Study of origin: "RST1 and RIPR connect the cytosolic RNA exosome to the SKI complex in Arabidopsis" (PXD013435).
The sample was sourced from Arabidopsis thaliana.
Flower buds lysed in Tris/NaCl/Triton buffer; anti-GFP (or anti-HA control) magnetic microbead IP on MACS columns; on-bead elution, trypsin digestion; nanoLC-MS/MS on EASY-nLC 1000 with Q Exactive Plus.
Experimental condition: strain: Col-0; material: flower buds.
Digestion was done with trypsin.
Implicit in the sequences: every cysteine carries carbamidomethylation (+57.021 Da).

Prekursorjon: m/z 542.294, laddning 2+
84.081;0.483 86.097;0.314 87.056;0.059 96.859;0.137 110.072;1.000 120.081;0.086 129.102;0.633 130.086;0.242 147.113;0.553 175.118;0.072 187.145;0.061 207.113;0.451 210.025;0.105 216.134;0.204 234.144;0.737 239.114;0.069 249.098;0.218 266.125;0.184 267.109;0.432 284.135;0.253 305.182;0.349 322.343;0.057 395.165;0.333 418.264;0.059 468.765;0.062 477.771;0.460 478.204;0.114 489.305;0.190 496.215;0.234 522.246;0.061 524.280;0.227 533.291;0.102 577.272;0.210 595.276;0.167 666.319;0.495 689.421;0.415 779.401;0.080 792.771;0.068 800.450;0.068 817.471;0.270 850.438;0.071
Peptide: (ac)-SHQTVALASK
Probability correct: 99%
Modified residues: acetylation on the N-terminus; Molecular formula: C46H78N14O16; Theoretical neutral mass: 1082.5720 Da; Matched intensity: 84%; Bond coverage: 9 of 9; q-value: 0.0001; From protein: Probable peroxygenase 7 (PXG7, B3H7A9); Location: 2-11; Species: Arabidopsis thaliana; Measured neutral mass: 1082.573 Da; Residues the ladder does not order: none
Fragment annotation:
110.072,Imm-H
234.144,y2
129.102,y1-H2O
147.113,y1
666.319,b6
84.081,Imm-K-NH3
477.771,y9++
267.109,b2
689.421,y7
305.182,y3
395.165,b3
86.097,Imm-L/I
817.471,y8
130.086,y1-NH3
496.215,b4
249.098,b2-H2O
577.272,b5-H2O
216.134,y2-H2O
489.305,y5
266.125,HQ internal
595.276,b5
478.204,b4-H2O
533.291,p-H2O++
779.401,b7
850.438,b8
239.114,a2
800.450,y8-NH3
468.765,y9-H2O++
418.264,y4